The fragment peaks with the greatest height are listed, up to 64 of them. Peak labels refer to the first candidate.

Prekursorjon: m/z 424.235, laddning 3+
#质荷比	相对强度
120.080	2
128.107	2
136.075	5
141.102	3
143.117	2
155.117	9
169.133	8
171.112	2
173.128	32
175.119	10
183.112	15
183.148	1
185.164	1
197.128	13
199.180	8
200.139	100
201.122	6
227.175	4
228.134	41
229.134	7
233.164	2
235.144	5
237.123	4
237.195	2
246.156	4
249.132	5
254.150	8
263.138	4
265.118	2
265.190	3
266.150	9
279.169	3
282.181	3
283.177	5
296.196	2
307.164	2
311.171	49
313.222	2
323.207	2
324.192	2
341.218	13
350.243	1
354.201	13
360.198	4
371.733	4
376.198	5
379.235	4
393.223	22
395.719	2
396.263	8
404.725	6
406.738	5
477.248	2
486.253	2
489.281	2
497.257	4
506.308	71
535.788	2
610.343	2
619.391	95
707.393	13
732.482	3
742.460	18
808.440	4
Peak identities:
175.12 → y1
360.20 → y4
497.26 → y5
249.13 → y5(2+)
610.34 → y6
707.39 → y7
354.20 → y7(2+)
808.44 → y8
404.73 → y8(2+)
486.25 → y9(2+)
535.79 → y10(2+)
201.12 → b2
395.72 → y8-H2O(2+)
477.25 → y9-H2O(2+)
183.11 → b2-H2O
282.18 → b3-H2O
173.13 → a2
136.08 → imm. Y
Match: SIVYTPLHGAGR, probability 0.98
PTMs: none | Elemental formula: C57H91N17O16 | Monoisotopic mass: 1269.6830 Da | Matched intensity: 19% | Bond coverage: 8 of 11 | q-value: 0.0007 | Precursor neutral mass: 1269.683 Da | Peptide ends: one end was not made by the enzyme

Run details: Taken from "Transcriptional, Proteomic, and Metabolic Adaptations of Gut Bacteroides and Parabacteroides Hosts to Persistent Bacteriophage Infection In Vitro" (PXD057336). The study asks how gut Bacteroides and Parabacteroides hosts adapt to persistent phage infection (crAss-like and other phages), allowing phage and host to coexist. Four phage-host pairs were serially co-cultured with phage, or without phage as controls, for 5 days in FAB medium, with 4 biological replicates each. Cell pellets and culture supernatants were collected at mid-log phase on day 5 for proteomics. Digestion of the proteins employed trypsin. The fragmentation method was HCD, and the measurements were made on Orbitrap Exploris 480.